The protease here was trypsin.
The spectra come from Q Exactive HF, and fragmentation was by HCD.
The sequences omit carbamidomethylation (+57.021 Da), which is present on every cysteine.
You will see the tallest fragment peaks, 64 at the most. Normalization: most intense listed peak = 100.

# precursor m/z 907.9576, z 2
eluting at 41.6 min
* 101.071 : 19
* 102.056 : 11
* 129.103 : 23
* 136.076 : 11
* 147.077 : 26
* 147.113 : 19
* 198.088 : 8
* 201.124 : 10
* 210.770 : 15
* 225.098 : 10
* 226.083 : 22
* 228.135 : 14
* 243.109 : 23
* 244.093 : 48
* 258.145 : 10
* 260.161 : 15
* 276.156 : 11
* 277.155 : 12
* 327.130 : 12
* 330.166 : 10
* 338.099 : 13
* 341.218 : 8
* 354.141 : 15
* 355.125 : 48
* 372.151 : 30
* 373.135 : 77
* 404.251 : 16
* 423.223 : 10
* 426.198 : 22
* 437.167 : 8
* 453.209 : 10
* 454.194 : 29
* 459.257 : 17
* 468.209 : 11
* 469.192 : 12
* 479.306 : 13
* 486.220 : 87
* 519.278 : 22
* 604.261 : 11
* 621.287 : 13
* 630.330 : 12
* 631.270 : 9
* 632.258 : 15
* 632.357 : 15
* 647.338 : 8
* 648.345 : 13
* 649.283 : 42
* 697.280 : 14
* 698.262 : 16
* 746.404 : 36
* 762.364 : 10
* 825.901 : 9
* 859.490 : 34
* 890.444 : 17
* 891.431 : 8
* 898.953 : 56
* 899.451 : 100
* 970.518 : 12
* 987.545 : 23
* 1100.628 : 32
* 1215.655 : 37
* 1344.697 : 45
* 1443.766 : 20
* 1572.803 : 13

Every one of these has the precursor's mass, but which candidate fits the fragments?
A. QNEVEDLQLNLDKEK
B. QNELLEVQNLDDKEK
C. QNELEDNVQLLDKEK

Choice A (QNEVEDLQLNLDKEK).

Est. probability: 0.99
Identified fragments:
a1 101.071
imm(E) 102.056
y1-H2O 129.103
y1 147.113
b2-H2O 225.098
b2-NH3 226.083
internal LN 228.135
b2 243.109
internal NE 244.093
y2-H2O 258.145
y2 276.156
internal LNL 341.218
b3-H2O 354.141
b3-NH3 355.125
b3 372.151
y3 404.251
b4-H2O 453.209
b4-NH3 454.194
internal EDLQ 486.220
y4 519.278
y5 632.357
b6-H2O 697.280
b6-NH3 698.262
y6 746.404
b14-H2O²⁺ 825.901
y7 859.490
prec-H2O²⁺ 898.953
prec-NH3²⁺ 899.451
y8-NH3 970.518
y8 987.545
y9 1100.628
y10 1215.655
y11 1344.697
y12 1443.766
y13 1572.803